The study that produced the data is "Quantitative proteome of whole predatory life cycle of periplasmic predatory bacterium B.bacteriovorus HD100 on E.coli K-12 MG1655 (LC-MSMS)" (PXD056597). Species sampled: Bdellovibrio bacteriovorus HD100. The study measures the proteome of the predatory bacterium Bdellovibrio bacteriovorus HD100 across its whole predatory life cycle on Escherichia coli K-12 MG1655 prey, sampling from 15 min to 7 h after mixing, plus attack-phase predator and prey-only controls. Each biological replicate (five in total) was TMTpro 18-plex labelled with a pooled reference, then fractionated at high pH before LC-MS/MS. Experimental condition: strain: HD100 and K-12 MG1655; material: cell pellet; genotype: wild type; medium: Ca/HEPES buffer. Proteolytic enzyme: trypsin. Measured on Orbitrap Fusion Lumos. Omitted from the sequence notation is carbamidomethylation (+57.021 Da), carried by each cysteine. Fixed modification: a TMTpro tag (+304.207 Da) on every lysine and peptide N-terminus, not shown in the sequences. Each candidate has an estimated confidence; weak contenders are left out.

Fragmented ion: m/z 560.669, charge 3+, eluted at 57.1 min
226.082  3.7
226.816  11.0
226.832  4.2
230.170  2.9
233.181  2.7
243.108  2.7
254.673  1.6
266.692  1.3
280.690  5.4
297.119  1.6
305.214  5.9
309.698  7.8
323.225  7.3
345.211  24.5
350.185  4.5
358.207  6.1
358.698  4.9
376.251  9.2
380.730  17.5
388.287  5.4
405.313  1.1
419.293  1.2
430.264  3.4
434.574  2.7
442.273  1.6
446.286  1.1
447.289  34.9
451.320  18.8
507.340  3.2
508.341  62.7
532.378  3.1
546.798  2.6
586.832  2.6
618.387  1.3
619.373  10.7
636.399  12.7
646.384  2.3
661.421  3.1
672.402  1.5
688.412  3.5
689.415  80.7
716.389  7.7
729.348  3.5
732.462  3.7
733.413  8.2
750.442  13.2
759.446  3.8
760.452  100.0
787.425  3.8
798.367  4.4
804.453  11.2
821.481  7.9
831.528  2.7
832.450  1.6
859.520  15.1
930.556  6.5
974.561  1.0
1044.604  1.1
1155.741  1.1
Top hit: AAIEAVANQGK
How sure: very strong
Elemental formula: C61[13C]14H128N16[15N]4O22; Matched intensity: 72%; Bonds covered: 9 of 10; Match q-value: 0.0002; Source protein: 2,3-bisphosphoglycerate-dependent phosphoglycerate mutase (gpmA, Q6MJP3); Measured neutral mass: 1678.985 Da
Peaks accounted for:
- 760.452: b5
- 689.415: b4
- 508.341: y2
- 447.289: b2
- 451.320: y1
- 859.520: b6
- 750.442: y4
- 636.399: y3
- 804.453: y5-NH3
- 619.373: y3-NH3
- 376.251: b1
- 733.413: y4-NH3
- 821.481: y5
- 930.556: b7
- 305.214: intact tag
- 732.462: a5
- 532.378: a3
- 661.421: a4
- 831.528: a6
- 243.108: internal NQ
- 254.673: y2++
- 618.387: y3-H2O
- 419.293: a2
- 1044.604: b8
- 974.561: y7-NH3